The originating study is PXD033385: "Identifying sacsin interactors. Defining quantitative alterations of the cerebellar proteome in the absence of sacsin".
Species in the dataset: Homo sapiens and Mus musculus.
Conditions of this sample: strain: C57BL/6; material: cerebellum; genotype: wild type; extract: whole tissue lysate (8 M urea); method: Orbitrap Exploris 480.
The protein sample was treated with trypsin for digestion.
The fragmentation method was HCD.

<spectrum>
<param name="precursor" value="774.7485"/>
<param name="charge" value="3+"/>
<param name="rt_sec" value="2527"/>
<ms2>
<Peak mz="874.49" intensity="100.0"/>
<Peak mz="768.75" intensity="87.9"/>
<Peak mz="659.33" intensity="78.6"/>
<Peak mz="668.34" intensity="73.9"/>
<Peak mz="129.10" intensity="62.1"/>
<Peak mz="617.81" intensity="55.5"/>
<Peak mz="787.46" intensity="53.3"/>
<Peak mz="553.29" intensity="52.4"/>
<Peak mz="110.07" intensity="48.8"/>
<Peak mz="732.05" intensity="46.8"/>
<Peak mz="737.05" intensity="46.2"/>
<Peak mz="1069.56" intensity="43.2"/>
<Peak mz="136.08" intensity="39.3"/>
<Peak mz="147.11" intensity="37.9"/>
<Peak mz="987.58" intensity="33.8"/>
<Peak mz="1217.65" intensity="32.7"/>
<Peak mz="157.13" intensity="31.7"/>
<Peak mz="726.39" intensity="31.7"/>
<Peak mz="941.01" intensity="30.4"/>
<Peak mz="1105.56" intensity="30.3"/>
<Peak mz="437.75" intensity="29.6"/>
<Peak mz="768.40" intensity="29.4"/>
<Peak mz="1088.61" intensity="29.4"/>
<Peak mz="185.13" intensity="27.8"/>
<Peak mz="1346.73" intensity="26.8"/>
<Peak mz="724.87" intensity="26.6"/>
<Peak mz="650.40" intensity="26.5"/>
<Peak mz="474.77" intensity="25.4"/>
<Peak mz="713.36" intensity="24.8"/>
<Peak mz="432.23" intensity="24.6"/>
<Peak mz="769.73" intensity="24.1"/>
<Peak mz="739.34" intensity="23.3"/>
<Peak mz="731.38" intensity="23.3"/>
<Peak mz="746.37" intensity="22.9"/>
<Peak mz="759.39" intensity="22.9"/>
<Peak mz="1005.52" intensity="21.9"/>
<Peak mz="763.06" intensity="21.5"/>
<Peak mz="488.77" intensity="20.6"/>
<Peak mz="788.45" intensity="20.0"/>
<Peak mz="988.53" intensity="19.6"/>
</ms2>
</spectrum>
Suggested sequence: LAEQHRQIEETLSHFRLSK (confidence 0.99)
Formula: C101H164N32O31
Calculated monoisotopic mass: 2321.2240 Da
Error: -0.2 ppm
Explained intensity: 77%
Bonds covered: 12 of 18
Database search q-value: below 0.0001
From protein: Hexokinase-1 (Hk1, P17710)
Protein positions: 519-537
Protein's organism: Mus musculus
Observed mass: 2321.224 Da
Residues the ladder does not order: E3-Q4, H5-Q7, F15-S18
Ion assignments: [(147.11, "y1+"), (650.40, "y5+"), (787.46, "y6+"), (874.49, "y7+"), (437.75, "y7++"), (987.58, "y8+"), (1088.61, "y9+"), (1217.65, "y10+"), (1346.73, "y11+"), (941.01, "y15++"), (1069.56, "y17++"), (737.05, "y18+++"), (185.13, "b2+"), (432.23, "b7++"), (488.77, "b8++"), (1105.56, "b9+"), (553.29, "b9++"), (617.81, "b10++"), (668.34, "b11++"), (724.87, "b12++"), (768.40, "b13++"), (129.10, "y1-H2O+"), (659.33, "b11-H2O++"), (759.39, "b13-H2O++"), (157.13, "a2+"), (768.75, "precursor-H2O+++"), (110.07, "Imm-H")]